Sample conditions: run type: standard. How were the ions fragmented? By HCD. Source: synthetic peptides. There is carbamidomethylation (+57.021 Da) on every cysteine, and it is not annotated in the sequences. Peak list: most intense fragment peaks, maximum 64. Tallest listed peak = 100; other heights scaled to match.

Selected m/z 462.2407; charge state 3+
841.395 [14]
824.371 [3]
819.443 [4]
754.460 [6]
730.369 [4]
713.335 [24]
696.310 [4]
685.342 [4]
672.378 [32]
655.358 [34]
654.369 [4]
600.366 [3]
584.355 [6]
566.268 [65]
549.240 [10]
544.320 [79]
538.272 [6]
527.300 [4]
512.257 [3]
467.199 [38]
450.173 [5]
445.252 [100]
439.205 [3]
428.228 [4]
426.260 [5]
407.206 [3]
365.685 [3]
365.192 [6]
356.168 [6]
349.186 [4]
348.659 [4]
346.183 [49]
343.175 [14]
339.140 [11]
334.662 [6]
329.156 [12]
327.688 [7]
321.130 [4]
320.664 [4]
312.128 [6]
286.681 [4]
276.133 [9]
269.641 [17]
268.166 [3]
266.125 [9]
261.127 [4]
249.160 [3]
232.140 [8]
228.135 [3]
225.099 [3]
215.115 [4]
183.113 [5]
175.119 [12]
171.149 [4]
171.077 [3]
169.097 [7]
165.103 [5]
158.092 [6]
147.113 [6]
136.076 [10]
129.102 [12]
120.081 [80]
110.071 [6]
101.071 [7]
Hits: {"NSHQVFQVVNGR": 0.99}
Mods: none | Share of listed intensity explained: 79% | Bonds covered: 9 of 11 | Precursor neutral mass: 1383.700 Da
Fragment annotation:
841.395 [14] b7
824.371 [3] b7-NH3
819.443 [4] y7
754.460 [6] ?
730.369 [4] ?
713.335 [24] b6
696.310 [4] b6-NH3
685.342 [4] a6
672.378 [32] y6
655.358 [34] y6-NH3
654.369 [4] ?
600.366 [3] ?
584.355 [6] ?
566.268 [65] b5
549.240 [10] b5-NH3
544.320 [79] y5
538.272 [6] a5
527.300 [4] ?
512.257 [3] ?
467.199 [38] b4
450.173 [5] b4-NH3
445.252 [100] y4
439.205 [3] a4
428.228 [4] y4-NH3
426.260 [5] ?
407.206 [3] ?
365.685 [3] ?
365.192 [6] internal HQV
356.168 [6] ?
349.186 [4] ?
348.659 [4] b6-NH3++
346.183 [49] y3
343.175 [14] ?
339.140 [11] b3
334.662 [6] ?
329.156 [12] y3-NH3
327.688 [7] ?
321.130 [4] b3-H2O
320.664 [4] ?
312.128 [6] ?
286.681 [4] ?
276.133 [9] internal FQ
269.641 [17] ?
268.166 [3] ?
266.125 [9] internal HQ
261.127 [4] ?
249.160 [3] ?
232.140 [8] y2
228.135 [3] internal QV
225.099 [3] b4-H2O++
215.115 [4] y2-NH3
183.113 [5] ?
175.119 [12] y1
171.149 [4] ?
171.077 [3] ?
169.097 [7] ?
165.103 [5] ?
158.092 [6] y1-NH3
147.113 [6] ?
136.076 [10] ?
129.102 [12] ?
120.081 [80] Imm-F
110.071 [6] Imm-H
101.071 [7] Imm-Q